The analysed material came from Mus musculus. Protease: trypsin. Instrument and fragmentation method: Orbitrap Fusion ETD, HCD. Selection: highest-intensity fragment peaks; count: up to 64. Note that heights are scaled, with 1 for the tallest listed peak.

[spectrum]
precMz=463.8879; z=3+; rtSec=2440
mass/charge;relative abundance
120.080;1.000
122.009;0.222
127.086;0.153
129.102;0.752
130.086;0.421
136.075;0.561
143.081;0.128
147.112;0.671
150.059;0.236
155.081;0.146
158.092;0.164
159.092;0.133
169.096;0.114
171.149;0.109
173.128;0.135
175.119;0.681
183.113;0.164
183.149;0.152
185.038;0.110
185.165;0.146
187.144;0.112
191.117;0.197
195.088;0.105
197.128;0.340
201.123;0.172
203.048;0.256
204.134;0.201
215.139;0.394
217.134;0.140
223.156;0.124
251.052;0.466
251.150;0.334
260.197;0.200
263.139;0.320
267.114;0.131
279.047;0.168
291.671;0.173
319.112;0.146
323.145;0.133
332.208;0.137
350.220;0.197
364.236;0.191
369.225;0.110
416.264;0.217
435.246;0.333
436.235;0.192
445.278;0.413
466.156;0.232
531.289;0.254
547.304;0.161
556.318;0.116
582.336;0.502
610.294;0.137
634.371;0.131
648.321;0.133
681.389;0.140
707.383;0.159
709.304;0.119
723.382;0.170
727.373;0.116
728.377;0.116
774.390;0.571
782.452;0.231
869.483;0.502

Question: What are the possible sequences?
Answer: C(mmts)EELSSLHGQLK
Estimated confidence: secure

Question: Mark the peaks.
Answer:
ion	m/z
a1	122.01
y1-H2O	129.10
y1-NH3	130.09
y1	147.11
a2	251.05
y2	260.20
b2	279.05
y5++	291.67
internal-HGQ	323.15
y8++	435.25
y4	445.28
y10-H2O++	547.30
y5	582.34
y7	782.45
y8	869.48

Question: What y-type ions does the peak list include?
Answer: y1, y2, y4, y5, y7 and y8.

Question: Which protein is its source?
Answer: Ribosome-binding protein 1 (Rrbp1, Q99PL5), residues 1136 to 1147; it is shared, with other genes numbering 1.

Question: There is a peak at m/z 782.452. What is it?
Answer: That's y7 at m/z 782.452, in other words the last 7 residues (SLHGQLK), charge 1+.

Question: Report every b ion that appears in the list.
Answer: b2.